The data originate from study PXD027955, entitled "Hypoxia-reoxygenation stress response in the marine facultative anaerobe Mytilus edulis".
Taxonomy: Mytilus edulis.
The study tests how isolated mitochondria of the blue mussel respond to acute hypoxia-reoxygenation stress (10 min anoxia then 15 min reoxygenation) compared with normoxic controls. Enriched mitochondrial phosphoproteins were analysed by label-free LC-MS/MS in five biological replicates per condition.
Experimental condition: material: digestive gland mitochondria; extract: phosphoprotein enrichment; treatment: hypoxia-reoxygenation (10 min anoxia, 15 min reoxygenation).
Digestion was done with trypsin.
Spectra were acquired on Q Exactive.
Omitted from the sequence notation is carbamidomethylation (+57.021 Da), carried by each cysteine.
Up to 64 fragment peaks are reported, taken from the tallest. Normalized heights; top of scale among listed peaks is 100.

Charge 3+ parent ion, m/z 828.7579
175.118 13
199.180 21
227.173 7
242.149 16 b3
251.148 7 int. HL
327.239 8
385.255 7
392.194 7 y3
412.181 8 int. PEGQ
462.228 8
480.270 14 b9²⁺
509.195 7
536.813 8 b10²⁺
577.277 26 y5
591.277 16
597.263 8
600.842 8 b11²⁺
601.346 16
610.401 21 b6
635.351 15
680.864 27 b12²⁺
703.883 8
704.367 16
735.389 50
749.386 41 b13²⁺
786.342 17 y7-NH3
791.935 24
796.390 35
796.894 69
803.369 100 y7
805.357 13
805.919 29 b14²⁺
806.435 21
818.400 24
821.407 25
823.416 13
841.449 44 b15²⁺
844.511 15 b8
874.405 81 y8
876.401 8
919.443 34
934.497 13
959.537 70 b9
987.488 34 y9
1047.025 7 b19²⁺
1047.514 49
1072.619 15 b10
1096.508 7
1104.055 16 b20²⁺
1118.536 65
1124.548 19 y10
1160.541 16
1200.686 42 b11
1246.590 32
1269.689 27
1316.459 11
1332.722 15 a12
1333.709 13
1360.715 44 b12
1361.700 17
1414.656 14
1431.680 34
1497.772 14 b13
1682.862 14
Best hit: LAGIVRPHDLQCHLAPEGQNMK [very strong]
Modifications: only the fixed ones
Elemental formula: C106H174N34O31S2
Calculated monoisotopic mass: 2483.2526 Da
Bonds covered: 13 of 21
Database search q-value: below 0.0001
Measured neutral mass: 2483.252 Da
Residues whose order the peaks leave open: L1-G3, I4-R6, P7-H8, P16-E17, G18-Q19, M21-K22